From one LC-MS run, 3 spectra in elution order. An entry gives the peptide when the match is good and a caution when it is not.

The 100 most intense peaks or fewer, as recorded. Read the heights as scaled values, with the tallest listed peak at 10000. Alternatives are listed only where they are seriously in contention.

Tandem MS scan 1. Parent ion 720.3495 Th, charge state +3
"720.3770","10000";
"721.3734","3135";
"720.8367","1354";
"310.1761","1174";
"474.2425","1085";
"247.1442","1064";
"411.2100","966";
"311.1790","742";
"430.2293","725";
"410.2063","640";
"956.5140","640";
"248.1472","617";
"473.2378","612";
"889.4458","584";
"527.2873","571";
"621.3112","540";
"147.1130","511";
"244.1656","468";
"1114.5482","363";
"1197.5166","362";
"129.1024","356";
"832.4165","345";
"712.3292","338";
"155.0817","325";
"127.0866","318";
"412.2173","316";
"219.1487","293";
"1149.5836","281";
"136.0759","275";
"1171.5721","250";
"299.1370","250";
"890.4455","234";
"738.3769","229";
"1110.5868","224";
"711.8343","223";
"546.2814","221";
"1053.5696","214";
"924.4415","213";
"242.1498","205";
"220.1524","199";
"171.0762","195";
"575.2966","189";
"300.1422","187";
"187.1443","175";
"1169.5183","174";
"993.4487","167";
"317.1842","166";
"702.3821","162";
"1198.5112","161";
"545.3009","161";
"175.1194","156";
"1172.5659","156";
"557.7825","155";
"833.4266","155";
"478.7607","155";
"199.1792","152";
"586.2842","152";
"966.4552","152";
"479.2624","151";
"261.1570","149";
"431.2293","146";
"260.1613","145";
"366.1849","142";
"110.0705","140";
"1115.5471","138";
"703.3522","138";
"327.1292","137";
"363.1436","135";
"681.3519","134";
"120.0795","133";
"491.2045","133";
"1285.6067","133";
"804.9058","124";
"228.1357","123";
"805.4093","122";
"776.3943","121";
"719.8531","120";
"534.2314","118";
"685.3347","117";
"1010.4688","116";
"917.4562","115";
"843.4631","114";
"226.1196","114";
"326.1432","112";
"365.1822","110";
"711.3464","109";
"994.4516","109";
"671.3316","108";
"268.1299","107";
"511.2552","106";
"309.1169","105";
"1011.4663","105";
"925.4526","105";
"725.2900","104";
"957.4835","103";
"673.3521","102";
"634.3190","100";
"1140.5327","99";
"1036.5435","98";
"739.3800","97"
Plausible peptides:
* GPNGPQGPTGFP(+15.99)GP(+15.99)KGPP(+15.99)GPP(+15.99)GK [40%]
* GPNGPQGPTGFP(+15.99)GP(+15.99)KGPPGP(+15.99)P(+15.99)GK [30%]
The peaks do not settle the modification site.
Observed mass: 2158.027 Da
Peak assignments (top candidate): 120.0795 imm(F), 127.0866 a2, 129.1024 y1-H2O, 147.1130 y1, 155.0817 b2, 309.1169 b4-NH3, 317.1842 y3, 326.1432 b4, 534.2314 b6-NH3, 575.2966 y12 2+, 681.3519 y7, 711.3464 b15 2+, 738.3769 y8, 739.3800 y8 M+1, 776.3943 y16 2+, 804.9058 y17 2+, 805.4093 y17 2+ M+1, 917.4562 y19 2+, 993.4487 b11-NH3, 994.4516 b11-NH3 M+1, 1010.4688 b11, 1011.4663 b11 M+1, 1036.5435 y11, 1149.5836 y12

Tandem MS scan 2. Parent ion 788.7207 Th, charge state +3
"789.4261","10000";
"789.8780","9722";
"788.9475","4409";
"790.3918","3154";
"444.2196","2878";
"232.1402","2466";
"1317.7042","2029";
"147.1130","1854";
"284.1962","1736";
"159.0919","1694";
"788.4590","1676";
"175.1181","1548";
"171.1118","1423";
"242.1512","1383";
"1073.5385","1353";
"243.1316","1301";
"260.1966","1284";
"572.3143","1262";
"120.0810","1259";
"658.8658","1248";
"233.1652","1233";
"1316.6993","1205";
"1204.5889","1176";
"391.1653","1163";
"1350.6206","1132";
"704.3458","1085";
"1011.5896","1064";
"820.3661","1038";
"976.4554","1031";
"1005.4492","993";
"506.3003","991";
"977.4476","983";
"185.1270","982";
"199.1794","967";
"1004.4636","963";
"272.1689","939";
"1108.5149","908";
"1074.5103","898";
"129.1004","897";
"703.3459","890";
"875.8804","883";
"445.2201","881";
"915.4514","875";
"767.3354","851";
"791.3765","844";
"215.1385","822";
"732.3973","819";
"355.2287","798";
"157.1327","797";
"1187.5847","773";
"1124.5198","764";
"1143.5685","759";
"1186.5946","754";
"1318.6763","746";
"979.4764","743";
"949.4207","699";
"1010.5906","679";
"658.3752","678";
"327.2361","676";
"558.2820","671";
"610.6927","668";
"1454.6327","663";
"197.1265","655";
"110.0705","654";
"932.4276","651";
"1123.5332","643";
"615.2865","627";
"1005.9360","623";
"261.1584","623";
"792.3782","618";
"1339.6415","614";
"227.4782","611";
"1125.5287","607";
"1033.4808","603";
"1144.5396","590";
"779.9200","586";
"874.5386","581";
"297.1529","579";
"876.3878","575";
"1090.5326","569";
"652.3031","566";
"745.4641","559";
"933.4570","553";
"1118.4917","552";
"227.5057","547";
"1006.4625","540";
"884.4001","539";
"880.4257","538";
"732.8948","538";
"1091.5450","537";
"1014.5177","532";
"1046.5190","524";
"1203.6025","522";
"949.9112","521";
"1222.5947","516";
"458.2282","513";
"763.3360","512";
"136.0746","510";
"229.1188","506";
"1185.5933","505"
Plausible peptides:
* LGLALEQNADSQ(+0.98)FWSMKPDGR [85%]
* LGLALEQNADSQFWSMKPDGR with an M+1 precursor [5%]
The extra dalton could be deamidation or an isotope peak.
Elemental formula: C103H158N28O34S
Theoretical neutral mass: 2363.1216 Da
Matched intensity: 26%
Bonds covered: 15 of 20
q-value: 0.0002
Observed mass: 2363.140 Da
Peak assignments (top candidate): 120.0810 imm(F), 159.0919 imm(W), 171.1118 b2, 175.1181 y1, 232.1402 y2, 242.1512 int GLA, 284.1962 b3, 327.2361 a4, 355.2287 b4, 444.2196 y4, 445.2201 y4 M+1, 572.3143 y5, 703.3459 y6, 763.3360 y13 2+, 790.3918 y7, 820.3661 y14 2+, 875.8804 y15-NH3 2+, 876.3878 y15-NH3 2+ M+1, 884.4001 y15 2+, 976.4554 y8, 1005.4492 y17 2+, 1123.5332 y9, 1454.6327 y12

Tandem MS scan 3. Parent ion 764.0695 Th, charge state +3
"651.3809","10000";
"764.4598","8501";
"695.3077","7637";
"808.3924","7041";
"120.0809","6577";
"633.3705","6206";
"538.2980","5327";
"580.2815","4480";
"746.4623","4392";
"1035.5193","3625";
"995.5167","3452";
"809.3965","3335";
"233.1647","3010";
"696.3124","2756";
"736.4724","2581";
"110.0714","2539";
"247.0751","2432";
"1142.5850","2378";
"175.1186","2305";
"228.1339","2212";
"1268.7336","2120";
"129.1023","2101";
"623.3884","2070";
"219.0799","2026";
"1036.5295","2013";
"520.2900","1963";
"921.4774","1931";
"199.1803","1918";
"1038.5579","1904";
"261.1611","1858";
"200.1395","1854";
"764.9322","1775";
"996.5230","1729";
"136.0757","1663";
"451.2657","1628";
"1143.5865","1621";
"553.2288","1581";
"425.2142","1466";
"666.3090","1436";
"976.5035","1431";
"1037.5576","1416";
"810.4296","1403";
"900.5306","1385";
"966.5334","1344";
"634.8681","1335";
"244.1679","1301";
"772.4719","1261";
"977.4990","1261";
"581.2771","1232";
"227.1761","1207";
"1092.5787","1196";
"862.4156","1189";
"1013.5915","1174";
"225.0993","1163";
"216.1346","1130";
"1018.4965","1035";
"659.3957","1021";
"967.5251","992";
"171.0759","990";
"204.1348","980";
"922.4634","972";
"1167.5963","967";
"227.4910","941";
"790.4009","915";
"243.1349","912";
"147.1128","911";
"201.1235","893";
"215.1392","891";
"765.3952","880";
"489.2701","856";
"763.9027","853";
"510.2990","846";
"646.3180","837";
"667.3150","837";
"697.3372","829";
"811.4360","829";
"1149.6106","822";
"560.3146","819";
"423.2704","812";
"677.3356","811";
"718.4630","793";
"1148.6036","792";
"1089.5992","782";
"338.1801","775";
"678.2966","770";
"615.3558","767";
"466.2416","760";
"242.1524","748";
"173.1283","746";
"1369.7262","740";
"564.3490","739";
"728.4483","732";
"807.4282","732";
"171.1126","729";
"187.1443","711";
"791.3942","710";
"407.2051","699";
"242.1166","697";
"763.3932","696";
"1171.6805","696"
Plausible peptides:
* LFSKPTYSAFLNLLN(+0.98)NYQR [90%]
* LFSKPTYSAFLNLLNN(+0.98)YQR [5%]
The peaks do not settle the modification site.
Elemental formula: C107H160N26O30
Theoretical neutral mass: 2289.1794 Da
Matched intensity: 34%
Bonds covered: 10 of 18
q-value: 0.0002
Observed mass: 2289.187 Da
Peak assignments (top candidate): 120.0809 imm(F), 136.0757 imm(Y), 175.1186 y1, 233.1647 a2, 261.1611 b2, 466.2416 y3, 580.2815 y4, 695.3077 y5, 696.3124 y5 M+1, 808.3924 y6, 809.3965 y6 M+1, 921.4774 y7, 967.5251 a9, 995.5167 b9, 996.5230 b9 M+1, 1018.4965 y8-NH3, 1035.5193 y8, 1036.5295 y8 M+1, 1142.5850 b10, 1143.5865 b10 M+1, 1148.6036 y9, 1149.6106 y9 M+1

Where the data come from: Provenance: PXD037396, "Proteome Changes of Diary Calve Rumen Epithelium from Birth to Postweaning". Material from Bos taurus was analysed. The peptides result from digestion with trypsin. Instrument: Q Exactive HF; fragmentation: HCD.